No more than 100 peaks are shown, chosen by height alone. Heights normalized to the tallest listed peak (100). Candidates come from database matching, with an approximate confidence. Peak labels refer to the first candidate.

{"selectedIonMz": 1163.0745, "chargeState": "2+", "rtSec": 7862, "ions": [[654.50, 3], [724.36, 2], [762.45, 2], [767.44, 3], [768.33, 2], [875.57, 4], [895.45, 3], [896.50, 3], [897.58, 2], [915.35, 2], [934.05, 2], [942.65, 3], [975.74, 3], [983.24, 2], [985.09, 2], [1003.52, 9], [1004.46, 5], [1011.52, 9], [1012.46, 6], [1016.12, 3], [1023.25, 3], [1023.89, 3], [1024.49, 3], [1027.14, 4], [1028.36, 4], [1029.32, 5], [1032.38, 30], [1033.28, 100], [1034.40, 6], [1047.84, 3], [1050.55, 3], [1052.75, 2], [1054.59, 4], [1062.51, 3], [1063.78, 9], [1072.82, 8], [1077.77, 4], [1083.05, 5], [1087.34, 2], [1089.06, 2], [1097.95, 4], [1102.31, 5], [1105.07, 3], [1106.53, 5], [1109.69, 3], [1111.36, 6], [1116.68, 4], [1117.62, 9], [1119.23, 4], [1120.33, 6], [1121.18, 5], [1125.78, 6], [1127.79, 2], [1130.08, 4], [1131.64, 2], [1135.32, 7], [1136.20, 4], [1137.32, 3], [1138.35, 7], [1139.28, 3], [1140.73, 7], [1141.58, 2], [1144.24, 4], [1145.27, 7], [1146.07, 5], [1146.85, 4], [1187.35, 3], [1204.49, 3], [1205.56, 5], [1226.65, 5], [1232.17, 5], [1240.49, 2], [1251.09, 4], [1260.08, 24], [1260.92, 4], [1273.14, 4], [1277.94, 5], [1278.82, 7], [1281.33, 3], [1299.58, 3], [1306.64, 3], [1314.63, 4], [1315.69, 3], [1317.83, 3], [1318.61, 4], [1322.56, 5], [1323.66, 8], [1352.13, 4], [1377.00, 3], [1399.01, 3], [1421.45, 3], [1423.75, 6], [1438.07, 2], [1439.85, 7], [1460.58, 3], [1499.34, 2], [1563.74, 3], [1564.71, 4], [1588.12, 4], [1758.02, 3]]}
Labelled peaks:
* 762.45 = y7
* 875.57 = y8
* 1003.52 = y9
* 1314.63 = y12
* 896.50 = b10
* 1011.52 = b11
* 1322.56 = b14
* 1563.74 = b16
* 1205.56 = b13-H2O
* 1004.46 = y9 iso1
* 1012.46 = b11 iso1
* 1315.69 = y12 iso1
Possible sequences:
1) TAGPQGSPLSDPDVQITGNNIML [90%]
Modified residues: none
Mass error: +1.1 ppm
Share of listed intensity explained: 11%
Bonds covered: 5 of 22
Protein match: Basement membrane-specific heparan sulfate proteoglycan core protein (HSPG2, P98160)
Species: Homo sapiens

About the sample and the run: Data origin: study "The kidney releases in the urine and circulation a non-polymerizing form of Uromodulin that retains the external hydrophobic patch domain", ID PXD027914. Material from Homo sapiens was analysed. Sample conditions: method: Orbitrap Fusion Lumos, chymotrypsin digest, CID. The proteins had been digested by chymotrypsin. Fragmentation type: CID. Low-resolution MS/MS; allow 0.5 m/z on fragment masses.